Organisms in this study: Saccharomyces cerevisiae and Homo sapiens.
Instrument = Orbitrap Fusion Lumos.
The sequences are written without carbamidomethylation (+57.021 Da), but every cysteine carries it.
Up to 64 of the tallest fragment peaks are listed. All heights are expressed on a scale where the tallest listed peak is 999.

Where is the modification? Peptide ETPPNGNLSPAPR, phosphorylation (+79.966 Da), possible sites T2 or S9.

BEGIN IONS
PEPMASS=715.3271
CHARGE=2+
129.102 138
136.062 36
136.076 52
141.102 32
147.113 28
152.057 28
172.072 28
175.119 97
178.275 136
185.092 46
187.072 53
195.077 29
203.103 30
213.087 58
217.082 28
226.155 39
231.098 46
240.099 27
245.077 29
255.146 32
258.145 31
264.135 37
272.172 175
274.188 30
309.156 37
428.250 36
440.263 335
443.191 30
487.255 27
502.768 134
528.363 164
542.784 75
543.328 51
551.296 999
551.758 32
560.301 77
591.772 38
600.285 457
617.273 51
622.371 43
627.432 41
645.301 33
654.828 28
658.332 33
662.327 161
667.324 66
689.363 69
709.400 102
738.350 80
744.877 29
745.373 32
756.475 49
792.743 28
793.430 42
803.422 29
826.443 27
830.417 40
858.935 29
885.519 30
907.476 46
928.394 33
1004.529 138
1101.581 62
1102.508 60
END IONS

Putting the modification on S9 matches b2 at 231.098, y11++ at 600.285 and y10 at 1102.508; putting it on T2 does not. The modification is located at S9, i.e. ETPPNGNLS(+79.97)PAPR.

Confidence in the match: confident, 99%
Explained peaks: y1 = 175.119 | y2 = 272.172 | y4 = 440.263 | y10 = 1102.508 | y10++ = 551.758 | y11++ = 600.285 | b2 = 231.098 | y2-NH3 = 255.146 | y6-H3PO4 = 622.371 | y8-H3PO4 = 793.430 | y9-H3PO4 = 907.476 | y10-H3PO4 = 1004.529 | y10-H3PO4++ = 502.768 | y11-H3PO4 = 1101.581 | y11-H3PO4++ = 551.296 | y11-NH3++ = 591.772 | b2-H2O = 213.087 | a2 = 203.103 | NG internal = 172.072 | PPN internal = 309.156